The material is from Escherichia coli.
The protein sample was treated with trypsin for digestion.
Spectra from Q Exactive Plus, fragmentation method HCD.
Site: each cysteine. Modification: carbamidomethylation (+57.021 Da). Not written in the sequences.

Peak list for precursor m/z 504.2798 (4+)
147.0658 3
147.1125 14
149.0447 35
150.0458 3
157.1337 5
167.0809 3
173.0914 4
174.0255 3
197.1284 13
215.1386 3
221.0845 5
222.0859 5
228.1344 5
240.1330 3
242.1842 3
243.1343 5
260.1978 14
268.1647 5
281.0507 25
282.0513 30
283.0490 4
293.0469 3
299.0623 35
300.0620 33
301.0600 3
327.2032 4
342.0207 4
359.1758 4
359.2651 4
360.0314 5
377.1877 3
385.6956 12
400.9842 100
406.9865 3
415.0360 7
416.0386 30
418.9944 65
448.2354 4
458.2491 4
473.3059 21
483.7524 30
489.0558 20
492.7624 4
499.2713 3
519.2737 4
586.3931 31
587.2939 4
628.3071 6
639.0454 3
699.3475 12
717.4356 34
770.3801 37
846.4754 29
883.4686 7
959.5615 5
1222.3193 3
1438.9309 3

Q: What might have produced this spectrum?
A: AGNKGAEAALTALEMINVLK 99%

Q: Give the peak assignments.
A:
770.3801 → b9
717.4356 → y6
586.3931 → y5
483.7524 → b11-H2O++
846.4754 → y7
473.3059 → y4
260.1978 → y2
147.1125 → y1
699.3475 → b8
385.6956 → b9++
883.4686 → b10
628.3071 → b7
959.5615 → y8
519.2737 → b12-H2O++
327.2032 → internal INV
359.1758 → internal MIN
492.7624 → b11++
359.2651 → y3
499.2713 → b6

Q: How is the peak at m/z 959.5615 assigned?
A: The ion observed at m/z 959.5615 is y8. It represents the last 8 residues (LEMINVLK), charge 1+.

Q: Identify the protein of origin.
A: 6,7-dimethyl-8-ribityllumazine synthase (ribH, P61717), residues 133 to 152.

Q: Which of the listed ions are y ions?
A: y1, y2, y3, y4, y5, y6, y7 and y8.